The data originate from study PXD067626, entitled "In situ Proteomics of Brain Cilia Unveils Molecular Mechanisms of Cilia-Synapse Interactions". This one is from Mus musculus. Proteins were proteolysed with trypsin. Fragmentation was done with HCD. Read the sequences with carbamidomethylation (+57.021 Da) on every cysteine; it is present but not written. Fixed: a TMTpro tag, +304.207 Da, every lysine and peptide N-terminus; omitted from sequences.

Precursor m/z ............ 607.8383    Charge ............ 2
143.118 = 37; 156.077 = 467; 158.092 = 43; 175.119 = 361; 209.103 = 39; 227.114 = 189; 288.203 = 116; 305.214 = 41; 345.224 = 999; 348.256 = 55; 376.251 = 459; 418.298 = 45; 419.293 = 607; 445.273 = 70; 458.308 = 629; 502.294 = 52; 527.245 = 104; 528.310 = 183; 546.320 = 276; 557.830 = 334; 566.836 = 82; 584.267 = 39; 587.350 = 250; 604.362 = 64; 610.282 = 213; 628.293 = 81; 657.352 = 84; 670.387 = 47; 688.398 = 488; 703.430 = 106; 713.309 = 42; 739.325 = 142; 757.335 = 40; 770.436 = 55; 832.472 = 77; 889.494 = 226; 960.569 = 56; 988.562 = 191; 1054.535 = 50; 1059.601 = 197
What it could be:
* LEGVEGVAH (prob. 99%)
Modified residues: only the fixed ones
Molecular formula: C47[13C]7H88N12[15N]2O17
Precursor mass error: -0.6 ppm
Share of listed intensity explained: 22%
Bond coverage: 7 of 8
From protein: Cytoplasmic dynein 1 heavy chain 1 (Dync1h1, Q9JHU4)
Location: 2242-2250
Cleavage: one end was not made by the enzyme
Peak assignments:
- y(1), 156.077
- y(2)-H2O, 209.103
- y(2), 227.114
- cleaved tag, 305.214
- b(1), 418.298
- b(3), 604.362
- b(4), 703.430
- b(5), 832.472
- b(6), 889.494
- a(7), 960.569
- b(7), 988.562
- b(8), 1059.601